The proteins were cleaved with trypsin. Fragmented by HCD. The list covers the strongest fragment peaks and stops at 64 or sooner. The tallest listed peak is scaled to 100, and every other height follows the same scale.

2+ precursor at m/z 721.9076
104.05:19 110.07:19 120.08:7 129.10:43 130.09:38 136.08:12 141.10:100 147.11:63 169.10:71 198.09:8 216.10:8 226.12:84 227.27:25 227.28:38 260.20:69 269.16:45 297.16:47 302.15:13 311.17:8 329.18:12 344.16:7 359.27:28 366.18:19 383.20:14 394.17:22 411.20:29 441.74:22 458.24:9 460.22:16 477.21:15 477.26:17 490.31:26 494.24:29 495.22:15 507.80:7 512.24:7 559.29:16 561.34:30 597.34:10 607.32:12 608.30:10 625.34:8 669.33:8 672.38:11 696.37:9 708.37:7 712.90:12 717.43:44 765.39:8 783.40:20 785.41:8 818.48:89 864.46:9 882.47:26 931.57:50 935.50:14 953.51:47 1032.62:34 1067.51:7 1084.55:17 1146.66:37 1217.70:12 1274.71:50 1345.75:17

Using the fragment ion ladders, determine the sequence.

Neutral mass 1441.801 Da (precursor m/z 721.9076, 2+).

y ladder from the C-terminus, baseline water + proton = 19.018:
y1 147.11: +128.09 = K
y2 260.20: +113.09 = L/I
y3 359.27: +99.07 = V
y4 490.31: +131.04 = M
y5 561.34: +71.03 = A
y 717.43: +156.09 = a gap that may be R, or G + V (this step gives no order)
y 818.48: +101.05 = T
y 931.57: +113.09 = L/I
y 1032.62: +101.05 = T
y 1146.66: +114.04 = N
y 1217.70: +71.04 = A
y 1274.71: +57.01 = G
y 1345.75: +71.04 = A
What remains between the final y ion and the whole peptide (MH+)? 97.06 = P

The b ladder begins at 1.007 (a proton) and is read from the N-terminus:
b2 169.10: +168.09 = a gap that may be A + P (this step gives no order)
b3 226.12: +57.02 = G
b4 297.16: +71.04 = A
b5 411.20: +114.04 = N
b6 512.24: +101.04 = T
b7 625.34: +113.10 = L/I
b9 783.40: +158.06 = a gap that may be A + S, or G + T (this step gives no order)
b10 882.47: +99.07 = V
b11 953.51: +71.04 = A
b12 1084.55: +131.04 = M
From the last b ion up to MH+ less water: 340.25 = an unresolved gap

The complement of y 717.43 lies 57.01 from b 783.40: G

Match: PAGANTLTGVAMVLK, calculated mass 1441.796 Da. These steps cannot tell L from I.

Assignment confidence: 99%
Identified fragments:
104.05: imm(M)
129.10: y1-H2O
130.09: y1-NH3
141.10: a2
147.11: y1
169.10: b2
198.09: int NT-H2O
216.10: int NT
226.12: b3
260.20: y2
269.16: a4
297.16: b4
302.15: int VAM
311.17: int NTL-H2O
329.18: int NTL
344.16: int GANT
359.27: y3
383.20: a5
394.17: b5-NH3
411.20: b5
490.31: y4
494.24: b6-H2O
495.22: b6-NH3
507.80: y10-H2O++
512.24: b6
561.34: y5
597.34: a7
607.32: b7-H2O
608.30: b7-NH3
625.34: b7
708.37: b8-H2O
712.90: parent-H2O++
717.43: y7
765.39: b9-H2O
783.40: b9
818.48: y8
864.46: b10-H2O
882.47: b10
931.57: y9
935.50: b11-H2O
953.51: b11
1032.62: y10
1084.55: b12
1146.66: y11
1217.70: y12
1274.71: y13
1345.75: y14